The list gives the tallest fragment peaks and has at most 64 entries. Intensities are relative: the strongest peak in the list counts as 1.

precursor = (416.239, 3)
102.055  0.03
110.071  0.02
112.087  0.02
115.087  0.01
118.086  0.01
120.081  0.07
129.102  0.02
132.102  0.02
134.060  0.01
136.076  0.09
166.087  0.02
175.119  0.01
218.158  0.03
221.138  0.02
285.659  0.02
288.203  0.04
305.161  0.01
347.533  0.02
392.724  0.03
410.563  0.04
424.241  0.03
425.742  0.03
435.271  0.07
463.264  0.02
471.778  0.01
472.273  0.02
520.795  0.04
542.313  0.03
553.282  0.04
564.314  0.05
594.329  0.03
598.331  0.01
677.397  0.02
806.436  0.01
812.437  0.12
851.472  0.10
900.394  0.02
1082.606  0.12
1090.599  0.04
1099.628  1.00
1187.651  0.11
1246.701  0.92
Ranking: {"RQREIEIRF": "almost certain, 99%"}
Formula: C54H91N19O15
Matched intensity: 46%
Cleavages seen: 7 of 8
Protein: Holliday junction recognition protein (HJURP, Q8NCD3)
Measured neutral mass: 1245.695 Da
Peaks accounted for:
immonium E: 102.055
immonium R-NH3: 112.087
immonium F: 120.081
y1: 166.087
b3++: 221.138
b4++: 285.659
y2-NH3: 305.161
p-NH3+++: 410.563
b3-NH3: 424.241
y3: 435.271
b7++: 463.264
b4-NH3: 553.282
y4: 564.314
y5: 677.397
y6: 806.436
b6: 812.437
y8: 1090.599
p: 1246.701

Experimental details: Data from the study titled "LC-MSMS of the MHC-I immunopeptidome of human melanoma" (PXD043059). Origin (species): Homo sapiens. Recorded for this sample: extract: MHC class I immunoprecipitated peptides. The peptides went into the measurement without being digested by a protease. What were the spectra measured on? orbitrap.